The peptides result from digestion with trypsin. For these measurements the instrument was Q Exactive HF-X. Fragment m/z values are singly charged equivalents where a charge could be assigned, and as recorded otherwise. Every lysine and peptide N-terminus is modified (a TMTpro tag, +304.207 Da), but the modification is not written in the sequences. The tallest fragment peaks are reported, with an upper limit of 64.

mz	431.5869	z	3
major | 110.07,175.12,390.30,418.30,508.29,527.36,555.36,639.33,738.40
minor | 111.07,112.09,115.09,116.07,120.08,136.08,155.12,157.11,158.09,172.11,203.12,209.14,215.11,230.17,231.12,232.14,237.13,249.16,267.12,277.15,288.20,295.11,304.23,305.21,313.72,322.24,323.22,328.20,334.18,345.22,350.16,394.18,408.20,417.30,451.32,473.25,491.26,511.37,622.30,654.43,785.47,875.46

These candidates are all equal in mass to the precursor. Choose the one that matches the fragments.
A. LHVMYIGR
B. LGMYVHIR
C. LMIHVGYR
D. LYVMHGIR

LHVMYIGR (A).

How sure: near certain
Marked peaks: 175.12: y1, 232.14: y2, 345.22: y3, 508.29: y4, 639.33: y5, 738.40: y6, 875.46: y7, 418.30: b1, 555.36: b2, 654.43: b3, 785.47: b4, 157.11: y1-H2O, 158.09: y1-NH3, 215.11: y2-NH3, 328.20: y3-NH3, 491.26: y4-NH3, 622.30: y5-NH3, 390.30: a1, 527.36: a2, 203.12: internal VM-CO, 209.14: internal HV-CO, 231.12: internal VM, 237.13: internal HV, 249.16: internal YI-CO, 267.12: internal MY-CO, 277.15: internal YI, 295.11: internal MY, 334.18: internal YIG, 394.18: internal VMY, 408.20: internal MYI, 110.07: immonium H, 112.09: immonium R-NH3, 136.08: immonium Y, 305.21: cleaved tag